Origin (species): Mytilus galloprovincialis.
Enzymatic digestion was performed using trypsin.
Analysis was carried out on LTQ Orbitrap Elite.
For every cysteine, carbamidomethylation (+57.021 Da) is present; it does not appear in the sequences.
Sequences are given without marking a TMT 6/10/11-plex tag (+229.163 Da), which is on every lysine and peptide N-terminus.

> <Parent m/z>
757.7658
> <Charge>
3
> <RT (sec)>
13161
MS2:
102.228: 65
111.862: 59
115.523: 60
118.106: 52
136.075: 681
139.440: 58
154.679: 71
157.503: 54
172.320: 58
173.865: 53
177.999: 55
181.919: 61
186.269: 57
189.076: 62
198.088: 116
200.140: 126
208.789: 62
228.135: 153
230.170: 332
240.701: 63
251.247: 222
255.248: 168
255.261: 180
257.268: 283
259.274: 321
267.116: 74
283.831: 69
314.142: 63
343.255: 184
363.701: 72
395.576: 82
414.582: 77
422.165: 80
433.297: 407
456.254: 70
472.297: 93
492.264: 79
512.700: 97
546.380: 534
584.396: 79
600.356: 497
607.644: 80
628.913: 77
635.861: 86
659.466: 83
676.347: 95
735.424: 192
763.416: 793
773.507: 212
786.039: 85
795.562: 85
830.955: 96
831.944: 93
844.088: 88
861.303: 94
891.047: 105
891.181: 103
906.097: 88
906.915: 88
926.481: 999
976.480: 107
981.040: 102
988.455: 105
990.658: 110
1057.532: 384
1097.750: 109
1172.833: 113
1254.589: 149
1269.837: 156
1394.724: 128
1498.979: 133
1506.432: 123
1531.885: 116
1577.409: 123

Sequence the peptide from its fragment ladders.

The precursor ion at m/z 757.7658 carries charge 3+, so its neutral mass is 2270.276 Da.

Reading the y ions from the C-terminus, with water plus a proton (19.018) as the start:
y2 433.297: +414.279 = tentatively G + K(+229.16), order unknown
y3 546.380: +113.083 = L/I
y4 659.466: +113.086 = L/I
y5 773.507: +114.041 = N
How far from the last y ion to MH+? 1497.78 = a gap, left open

b ions read from the N-terminal end; the starting point is a proton (1.007):
b1 343.255: +342.248 = L/I with the terminal +229.16
b2 472.297: +129.042 = E
b3 600.356: +128.059 = Q
b4 763.416: +163.060 = Y
b5 926.481: +163.065 = Y
b6 1057.532: +131.051 = M

From b 1057.532, y 773.507 and the neutral mass: 441.25 = a gap, left open

These singly charged ions give only part of the sequence: LEQYYM[441.25 Da]NLL[414.279 Da]. I and L are not distinguished.

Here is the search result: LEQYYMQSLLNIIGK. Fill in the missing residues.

441.25 = QSLL (calculated 441.259)
414.279 = GK(tmt) (calculated 414.279)
The peptide's calculated mass is 2270.275 Da.

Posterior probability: 99%
Fragment assignments:
433.297: y2
546.380: y3
659.466: y4
773.507: y5
343.255: b1
472.297: b2
600.356: b3
763.416: b4
926.481: b5
1057.532: b6
735.424: a4
200.140: int LN-CO
228.135: int LN
136.075: Y immonium
230.170: intact tag